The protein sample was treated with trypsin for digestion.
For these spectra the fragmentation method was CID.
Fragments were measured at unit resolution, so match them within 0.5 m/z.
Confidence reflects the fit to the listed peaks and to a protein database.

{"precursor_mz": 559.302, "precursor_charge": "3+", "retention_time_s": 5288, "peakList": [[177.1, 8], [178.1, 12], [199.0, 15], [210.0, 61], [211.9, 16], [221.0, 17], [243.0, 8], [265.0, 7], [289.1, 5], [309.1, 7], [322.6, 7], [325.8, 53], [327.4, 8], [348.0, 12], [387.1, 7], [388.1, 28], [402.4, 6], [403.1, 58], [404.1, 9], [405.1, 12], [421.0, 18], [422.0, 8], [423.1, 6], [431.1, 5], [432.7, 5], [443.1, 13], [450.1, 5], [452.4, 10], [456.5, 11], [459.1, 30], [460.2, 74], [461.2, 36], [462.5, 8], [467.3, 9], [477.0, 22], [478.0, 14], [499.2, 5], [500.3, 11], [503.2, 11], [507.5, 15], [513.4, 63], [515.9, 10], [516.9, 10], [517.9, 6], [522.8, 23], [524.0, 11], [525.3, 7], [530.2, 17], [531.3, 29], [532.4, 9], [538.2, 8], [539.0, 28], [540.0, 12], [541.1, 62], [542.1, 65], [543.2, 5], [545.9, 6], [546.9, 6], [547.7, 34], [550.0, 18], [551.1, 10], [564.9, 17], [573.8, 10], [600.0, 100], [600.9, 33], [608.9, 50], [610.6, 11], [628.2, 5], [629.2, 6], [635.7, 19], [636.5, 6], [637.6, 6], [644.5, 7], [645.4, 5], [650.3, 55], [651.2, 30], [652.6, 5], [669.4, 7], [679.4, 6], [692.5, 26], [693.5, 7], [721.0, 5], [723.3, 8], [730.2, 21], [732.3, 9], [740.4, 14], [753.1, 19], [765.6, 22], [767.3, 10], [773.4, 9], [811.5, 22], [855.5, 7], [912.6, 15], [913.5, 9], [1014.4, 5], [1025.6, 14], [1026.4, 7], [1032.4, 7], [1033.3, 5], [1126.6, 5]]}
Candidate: EYLAAELLELAGNAAK
Confidence: possible, 50%
Also possible: EYLAAEILELAGNAAK - possible, 50%
Leucine and isoleucine cannot be told apart here.
Precursor neutral mass: 1674.884 Da
Explained peaks (first sequence): [(289.1, "y(3)"), (403.1, "y(4)"), (460.2, "y(5)"), (531.3, "y(6)"), (322.6, "y(7)++"), (773.4, "y(8)"), (387.1, "y(8)++"), (500.3, "y(10)++"), (564.9, "y(11)++"), (635.7, "y(13)++"), (692.5, "y(14)++"), (477.0, "b(4)"), (452.4, "b(8)++"), (1032.4, "b(9)"), (608.9, "b(11)++"), (388.1, "b(3)-H2O"), (459.1, "b(4)-H2O"), (530.2, "b(5)-H2O"), (1014.4, "b(9)-H2O"), (265.0, "a(2)"), (443.1, "y(5)-NH3 or b(8)-H2O++"), (600.0, "y(12)++ or b(11)-H2O++"), (404.1, "y(4) iso1"), (532.4, "y(6) iso1"), (1033.3, "b(9) iso1")]